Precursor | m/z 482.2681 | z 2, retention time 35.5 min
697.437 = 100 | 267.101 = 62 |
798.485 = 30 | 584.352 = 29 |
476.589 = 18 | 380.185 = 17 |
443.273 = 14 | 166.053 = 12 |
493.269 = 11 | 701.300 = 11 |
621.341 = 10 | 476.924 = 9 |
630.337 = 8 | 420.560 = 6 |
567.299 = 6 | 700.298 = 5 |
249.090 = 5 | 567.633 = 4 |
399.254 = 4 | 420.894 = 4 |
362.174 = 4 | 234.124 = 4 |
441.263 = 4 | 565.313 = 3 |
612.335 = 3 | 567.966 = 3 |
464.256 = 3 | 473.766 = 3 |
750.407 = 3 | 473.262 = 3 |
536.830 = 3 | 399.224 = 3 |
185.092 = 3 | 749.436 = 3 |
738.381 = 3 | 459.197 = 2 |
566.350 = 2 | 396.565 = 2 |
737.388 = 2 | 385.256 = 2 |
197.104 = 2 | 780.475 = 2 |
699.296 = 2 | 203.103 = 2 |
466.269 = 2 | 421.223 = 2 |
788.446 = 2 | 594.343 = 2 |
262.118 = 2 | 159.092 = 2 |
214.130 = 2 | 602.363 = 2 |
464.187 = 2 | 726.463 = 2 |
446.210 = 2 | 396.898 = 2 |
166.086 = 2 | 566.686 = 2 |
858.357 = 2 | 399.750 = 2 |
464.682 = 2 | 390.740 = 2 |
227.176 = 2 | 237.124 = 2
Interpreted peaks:
- y1 +M[Oxidation], 166.053
- y2 +T, 267.101
- y3 +I, 380.185
- y4 +L, 493.269
- y7 +TGV, 750.407
- b2 +GR, 214.130
- b6, 584.352
- b7 +I, 697.437
- b8 +T, 798.485
- y2-CH4SO, 203.103
- y2-H2O, 249.090
- y3-H2O, 362.174
- b2-NH3, 197.104
- b8-H2O, 780.475
- b8-H2O++, 390.740
- precursor-H2O++, 473.262
- int LI, 227.176
- precursor-H2O++ isotope, 473.766
Proposed peptide: GRTGVLITM[Oxidation]
Estimated confidence: 0.99
Error: -0.3 ppm
Matched intensity: 62%
Bonds covered: 5 of 8
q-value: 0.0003
Protein: Tyrosine-protein phosphatase non-receptor type 4 (PTPN4, P29074)
Taxon: Homo sapiens
Measured neutral mass: 962.522 Da

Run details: The sample material stems from Homo sapiens. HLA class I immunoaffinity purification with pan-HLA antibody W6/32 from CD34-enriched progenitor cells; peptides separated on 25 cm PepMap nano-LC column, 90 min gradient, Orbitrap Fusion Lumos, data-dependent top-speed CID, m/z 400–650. Sample conditions: material: CD34-enriched hematopoietic progenitor cells from mobilized blood; clinical group: benign (no hematological malignancy); extract: HLA class I peptides (W6/32 immunoaffinity); method: nano-LC-MS/MS, Orbitrap Fusion Lumos, CID, positive. Enzyme: none (no digestion step). Tandem mass spectra were obtained by CID.